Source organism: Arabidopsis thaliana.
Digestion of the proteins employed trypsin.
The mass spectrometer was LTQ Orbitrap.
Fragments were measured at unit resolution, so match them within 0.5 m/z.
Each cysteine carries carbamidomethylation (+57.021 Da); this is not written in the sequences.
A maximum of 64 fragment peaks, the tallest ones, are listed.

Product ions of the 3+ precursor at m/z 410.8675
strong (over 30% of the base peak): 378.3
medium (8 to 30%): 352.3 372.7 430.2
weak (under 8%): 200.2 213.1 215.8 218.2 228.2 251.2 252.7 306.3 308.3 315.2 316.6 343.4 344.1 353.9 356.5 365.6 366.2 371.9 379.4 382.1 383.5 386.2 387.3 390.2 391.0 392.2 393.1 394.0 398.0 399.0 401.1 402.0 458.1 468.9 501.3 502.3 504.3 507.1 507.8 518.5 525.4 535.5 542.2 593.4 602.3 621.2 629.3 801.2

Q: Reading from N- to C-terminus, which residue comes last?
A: Lysine, symbol K.

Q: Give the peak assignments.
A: 218.2 (y2); 252.7 (b5-H3PO4^2); 316.6 (b6-H3PO4^2); 352.3 (b7-H3PO4^2); 365.6 (b6^2); 371.9 (y7^2); 378.3 (prec-H3PO4^3); 430.2 (y4); 501.3 (y5); 502.3 (y5 iso1)

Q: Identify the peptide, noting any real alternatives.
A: T(+79.97)LHGLQAPDAK
How sure: very high, 99%